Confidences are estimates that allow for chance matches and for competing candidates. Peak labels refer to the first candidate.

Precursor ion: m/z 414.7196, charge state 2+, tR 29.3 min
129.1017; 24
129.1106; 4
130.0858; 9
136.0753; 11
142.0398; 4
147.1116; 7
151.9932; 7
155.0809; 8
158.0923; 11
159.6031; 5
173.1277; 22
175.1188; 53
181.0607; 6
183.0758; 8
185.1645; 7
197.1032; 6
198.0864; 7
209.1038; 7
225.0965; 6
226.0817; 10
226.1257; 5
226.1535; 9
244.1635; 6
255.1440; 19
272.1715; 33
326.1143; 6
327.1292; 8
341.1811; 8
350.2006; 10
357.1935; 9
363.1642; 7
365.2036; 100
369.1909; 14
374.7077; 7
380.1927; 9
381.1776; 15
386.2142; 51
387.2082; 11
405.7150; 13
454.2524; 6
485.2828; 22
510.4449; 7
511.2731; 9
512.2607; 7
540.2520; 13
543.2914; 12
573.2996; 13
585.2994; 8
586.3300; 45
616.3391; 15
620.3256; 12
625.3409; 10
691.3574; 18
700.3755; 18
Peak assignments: y1 (175.1188) | y2 (272.1715) | y3 (386.2142) | y4 (485.2828) | y5 (586.3300) | y6 (700.3755) | y1-17 (158.0923) | y2-17 (255.1440) | y3-17 (369.1909) | b2-18 (225.0965) | b2-17 (226.0817) | b3-17 (327.1292) | precursor-18^2 (405.7150)
Top candidate: QNTVNPR - very strong, 99%
Mods: none
Calculated mass: 827.4250 Da
Mass error: -0.4 ppm
Backbone bonds with an ion: 6 of 6
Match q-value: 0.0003
Neutral mass: 827.425 Da

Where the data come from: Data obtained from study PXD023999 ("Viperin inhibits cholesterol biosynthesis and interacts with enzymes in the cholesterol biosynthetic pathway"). Species: Homo sapiens. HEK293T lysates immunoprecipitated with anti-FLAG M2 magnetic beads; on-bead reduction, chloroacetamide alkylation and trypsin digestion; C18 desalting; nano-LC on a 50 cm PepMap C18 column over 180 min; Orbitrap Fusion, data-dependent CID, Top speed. Conditions of this sample: strain: HEK293T; material: cells; genotype: 3x-FLAG empty vector; treatment: anti-FLAG pull-down; extract: anti-FLAG immunoprecipitation. Proteolysis: trypsin. Instrument and fragmentation method: Orbitrap Fusion, HCD.